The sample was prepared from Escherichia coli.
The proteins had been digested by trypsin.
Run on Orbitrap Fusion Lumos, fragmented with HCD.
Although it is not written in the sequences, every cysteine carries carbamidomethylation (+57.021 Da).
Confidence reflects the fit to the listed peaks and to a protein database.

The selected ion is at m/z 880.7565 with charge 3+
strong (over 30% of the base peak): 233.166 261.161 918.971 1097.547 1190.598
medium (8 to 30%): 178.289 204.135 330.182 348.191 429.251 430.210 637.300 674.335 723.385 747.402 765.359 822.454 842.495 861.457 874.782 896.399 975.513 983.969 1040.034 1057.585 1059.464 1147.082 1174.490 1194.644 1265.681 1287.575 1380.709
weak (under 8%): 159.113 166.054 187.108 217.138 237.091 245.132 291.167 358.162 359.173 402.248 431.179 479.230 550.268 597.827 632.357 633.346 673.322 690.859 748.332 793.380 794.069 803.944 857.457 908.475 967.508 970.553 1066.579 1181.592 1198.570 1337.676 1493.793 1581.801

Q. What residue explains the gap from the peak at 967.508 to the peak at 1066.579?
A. For a gap of 99.071, the match is valine (V), with residue mass 99.068.

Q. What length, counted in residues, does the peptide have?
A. Length: 25 residues.

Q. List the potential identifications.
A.
* MIPFNAPPVVGTELDYMQSAMGSGK - 99%

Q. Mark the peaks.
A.
1174.490 → y(11)+
348.191 → y(4)+
674.335 → b(6)+
896.399 → y(9)+
765.359 → y(8)+
1059.464 → y(10)+
637.300 → y(7)+
330.182 → y(4)-H2O+
983.969 → y(19)++
1287.575 → y(12)+
430.210 → int. PFNA
204.135 → y(2)+
479.230 → y(5)+
217.138 → a(2)+
550.268 → y(6)+
967.508 → b(9)+
1066.579 → b(10)+
291.167 → y(3)+
187.108 → y(2)-NH3+
1198.570 → y(23)++
359.173 → int. PFN
358.162 → int. ELD
1581.801 → b(15)+
748.332 → y(8)-NH3+
245.132 → b(2)+
Apparently also in the isolation window: FLSVDEIDDIIDAHSQPIMVLNR/3 at m/z 880.79, with b(2)+ 261.161, y(3)+ 402.248, y(5)+ 632.357, y(7)+ 842.495, y(8)+ 970.553, y(9)+ 1057.585, y(10)+ 1194.644, y(11)+ 1265.681, y(12)+ 1380.709, y(13)+ 1493.793